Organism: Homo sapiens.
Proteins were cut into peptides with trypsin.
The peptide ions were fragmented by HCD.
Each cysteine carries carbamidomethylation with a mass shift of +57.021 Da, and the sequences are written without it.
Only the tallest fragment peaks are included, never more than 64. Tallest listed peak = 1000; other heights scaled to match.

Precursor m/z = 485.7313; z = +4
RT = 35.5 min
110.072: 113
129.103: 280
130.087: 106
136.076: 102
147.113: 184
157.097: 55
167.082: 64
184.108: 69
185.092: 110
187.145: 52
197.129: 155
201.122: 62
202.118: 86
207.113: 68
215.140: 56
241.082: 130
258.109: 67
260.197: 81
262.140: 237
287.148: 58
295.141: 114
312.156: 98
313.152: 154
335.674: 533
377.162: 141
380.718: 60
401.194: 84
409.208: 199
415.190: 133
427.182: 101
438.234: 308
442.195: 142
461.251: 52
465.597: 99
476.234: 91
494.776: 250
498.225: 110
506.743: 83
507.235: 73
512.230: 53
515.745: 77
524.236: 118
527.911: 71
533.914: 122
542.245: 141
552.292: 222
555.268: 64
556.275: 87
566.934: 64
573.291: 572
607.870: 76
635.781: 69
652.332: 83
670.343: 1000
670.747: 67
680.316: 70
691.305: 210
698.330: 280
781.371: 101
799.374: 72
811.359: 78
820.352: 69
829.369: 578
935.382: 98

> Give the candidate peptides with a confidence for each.
KHMDSVMPSQEPPVDDK (99%)

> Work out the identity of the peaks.
Imm-H 110.072
y1-H2O 129.103
y1-NH3 130.087
y1 147.113
internal-PS-CO 157.097
internal-PS-H2O 167.082
internal-PS 185.092
internal-PV 197.129
internal-QE 258.109
y2 262.140
y5^2 287.148
internal-PSQ-H2O 295.141
internal-PVD 312.156
internal-PSQ 313.152
y6^2 335.674
y3 377.162
internal-PPVD 409.208
b7^2 415.190
internal-PVDD 427.182
internal-PSQE 442.195
y4 476.234
b9-H2O^2 498.225
b9^2 507.235
b4 512.230
internal-PPVDD 524.236
y10^2 556.275
y5 573.291
b11^2 635.781
y6-H2O 652.332
y6 670.343
b6-H2O 680.316
b6 698.330
y7-H2O 781.371
y7 799.374
b7-H2O 811.359
b7 829.369

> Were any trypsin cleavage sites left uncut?
The peptide has 1, after K1.

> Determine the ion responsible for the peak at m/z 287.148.
You are looking at y5^2 at m/z 287.148, which corresponds to the last 5 residues (PVDDK), charge 2+.